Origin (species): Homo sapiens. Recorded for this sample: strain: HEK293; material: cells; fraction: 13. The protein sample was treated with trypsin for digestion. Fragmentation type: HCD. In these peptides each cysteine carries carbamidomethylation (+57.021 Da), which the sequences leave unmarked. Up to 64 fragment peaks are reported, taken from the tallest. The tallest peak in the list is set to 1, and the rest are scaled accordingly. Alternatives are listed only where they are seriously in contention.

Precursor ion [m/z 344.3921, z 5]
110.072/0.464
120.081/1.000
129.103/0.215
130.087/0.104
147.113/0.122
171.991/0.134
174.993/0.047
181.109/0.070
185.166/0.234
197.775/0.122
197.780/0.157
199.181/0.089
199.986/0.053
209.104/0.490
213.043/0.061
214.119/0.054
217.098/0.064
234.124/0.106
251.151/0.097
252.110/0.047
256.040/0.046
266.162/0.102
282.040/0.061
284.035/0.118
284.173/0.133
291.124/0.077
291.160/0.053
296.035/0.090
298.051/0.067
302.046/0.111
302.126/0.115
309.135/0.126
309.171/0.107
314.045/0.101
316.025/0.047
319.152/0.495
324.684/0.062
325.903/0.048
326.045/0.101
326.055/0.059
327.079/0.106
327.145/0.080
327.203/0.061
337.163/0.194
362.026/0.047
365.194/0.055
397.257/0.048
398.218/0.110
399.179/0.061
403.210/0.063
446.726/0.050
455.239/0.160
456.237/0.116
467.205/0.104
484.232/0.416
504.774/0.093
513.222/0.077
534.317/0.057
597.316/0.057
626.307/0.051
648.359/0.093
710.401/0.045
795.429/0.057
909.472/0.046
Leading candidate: HAQFLLVNFNHIHK, probability 99%
Mods: none | Chemical formula: C81H120N24O18 | Share of listed intensity explained: 67% | Species: Homo sapiens | Residues the ladder does not order: H1-A2
Peak assignments:
147.113	y1
284.173	y2
397.257	y3
534.317	y4
648.359	y5
324.684	y5^2+
795.429	y6
398.218	y6^2+
909.472	y7
455.239	y7^2+
504.774	y8^2+
209.104	b2
337.163	b3
484.232	b4
597.316	b5
710.401	b6
129.103	y1-18
130.087	y1-17
266.162	y2-18
446.726	y7-17^2+
319.152	b3-18
467.205	b4-17
181.109	a2
309.171	a3
456.237	a4
214.119	int. VN
251.151	int. HI
252.110	int. NH
327.203	int. LVN
365.194	int. NHI
399.179	int. FNH
513.222	int. NFNH
110.072	imm. H
120.081	imm. F